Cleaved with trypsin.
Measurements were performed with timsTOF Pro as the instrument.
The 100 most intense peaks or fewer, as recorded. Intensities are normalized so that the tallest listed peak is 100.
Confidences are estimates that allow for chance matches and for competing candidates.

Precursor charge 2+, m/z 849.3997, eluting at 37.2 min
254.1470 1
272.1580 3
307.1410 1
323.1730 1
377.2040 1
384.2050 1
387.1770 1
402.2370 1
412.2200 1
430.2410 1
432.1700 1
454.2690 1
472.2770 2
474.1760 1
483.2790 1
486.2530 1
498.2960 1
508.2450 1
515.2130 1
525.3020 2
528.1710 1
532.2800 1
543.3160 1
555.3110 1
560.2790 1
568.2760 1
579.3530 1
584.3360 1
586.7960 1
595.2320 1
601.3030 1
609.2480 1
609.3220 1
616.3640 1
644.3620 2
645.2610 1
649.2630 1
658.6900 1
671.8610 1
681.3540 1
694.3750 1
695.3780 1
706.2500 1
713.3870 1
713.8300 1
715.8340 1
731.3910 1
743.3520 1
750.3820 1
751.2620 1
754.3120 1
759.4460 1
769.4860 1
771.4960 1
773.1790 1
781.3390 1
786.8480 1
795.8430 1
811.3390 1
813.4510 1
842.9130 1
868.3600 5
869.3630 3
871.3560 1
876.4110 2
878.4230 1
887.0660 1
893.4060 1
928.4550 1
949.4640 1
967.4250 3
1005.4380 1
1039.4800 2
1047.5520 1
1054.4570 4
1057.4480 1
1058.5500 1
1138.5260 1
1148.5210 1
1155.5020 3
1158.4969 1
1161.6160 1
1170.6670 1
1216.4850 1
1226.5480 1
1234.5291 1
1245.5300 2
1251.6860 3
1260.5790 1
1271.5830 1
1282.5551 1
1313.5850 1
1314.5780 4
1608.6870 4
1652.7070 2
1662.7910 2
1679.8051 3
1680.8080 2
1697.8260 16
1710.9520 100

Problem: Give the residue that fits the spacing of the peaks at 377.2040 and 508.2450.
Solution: Gap: 131.0410 | Match: methionine (M) | Residue mass: 131.0405

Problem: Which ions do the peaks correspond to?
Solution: 377.2040 is y3 +TEK, 508.2450 is y4 +M, 754.3120 is y6 +MD, 811.3390 is y7 +G, 868.3600 is y8 +G, 967.4250 is y9 +V, 1054.4570 is y10 +S, 1155.5020 is y11 +T, 1226.5480 is y12 +A, 1313.5850 is y13 +S, 713.8300 is y14^2 +I, 272.1580 is b3 +TGL, 472.2770 is b5 +IS, 543.3160 is b6 +A, 644.3620 is b7 +T, 731.3910 is b8 +S, 254.1470 is b3-18, 454.2690 is b5-18, 525.3020 is b6-18, 713.3870 is b8-18, 616.3640 is a7, 869.3630 is y8 13C

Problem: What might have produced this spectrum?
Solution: TGLISATSVGGMDMTEK (prob. 0.90)

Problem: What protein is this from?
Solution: 3-oxoacyl-[acyl-carrier-protein] synthase-1 (SAMN05444388_101859, A0A1M5HH28), residues 99 to 115; it is shared, with other genes numbering 1.